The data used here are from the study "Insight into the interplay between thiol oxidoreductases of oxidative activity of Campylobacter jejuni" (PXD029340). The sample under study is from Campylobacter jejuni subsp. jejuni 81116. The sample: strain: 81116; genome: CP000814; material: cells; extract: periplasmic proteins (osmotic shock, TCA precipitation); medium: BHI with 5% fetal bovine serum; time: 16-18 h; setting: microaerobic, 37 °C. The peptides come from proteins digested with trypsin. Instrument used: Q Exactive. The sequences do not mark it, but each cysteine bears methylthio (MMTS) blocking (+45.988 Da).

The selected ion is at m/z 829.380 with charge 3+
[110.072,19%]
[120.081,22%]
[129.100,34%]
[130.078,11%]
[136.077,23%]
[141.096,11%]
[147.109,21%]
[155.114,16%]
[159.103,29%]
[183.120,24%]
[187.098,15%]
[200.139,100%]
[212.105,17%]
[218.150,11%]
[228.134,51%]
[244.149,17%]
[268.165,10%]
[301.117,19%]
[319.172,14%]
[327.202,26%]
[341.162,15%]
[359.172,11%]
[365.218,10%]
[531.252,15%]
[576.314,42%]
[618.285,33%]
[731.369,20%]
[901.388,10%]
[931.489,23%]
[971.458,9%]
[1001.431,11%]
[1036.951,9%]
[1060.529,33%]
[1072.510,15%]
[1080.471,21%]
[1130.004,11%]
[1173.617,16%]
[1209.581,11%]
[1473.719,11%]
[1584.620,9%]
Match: NLVSAAEGENYEHTTMYPNFAK, near certain
Modified residues: none; Formula: C109H160N28O37S; Calculated monoisotopic mass: 2485.1220 Da; Share of listed intensity explained: 50%; Bonds covered: 11 of 21; Observed mass: 2485.118 Da; Order not fixed by the main ion series: N1-L2, A6-E7, G8-E12, T15-Y17, P18-N19, A21-K22
Interpreted peaks:
y2: 218.150
y3: 365.218
y5: 576.314
y8: 971.458
y9: 1072.510
y10: 1209.581
y15^2+: 901.388
y17^2+: 1001.431
y18^2+: 1036.951
y19^2+: 1080.471
y20^2+: 1130.004
b2: 228.134
b3: 327.202
a2: 200.139
internal PNF: 359.172
imm H: 110.072
imm F: 120.081
imm Y: 136.077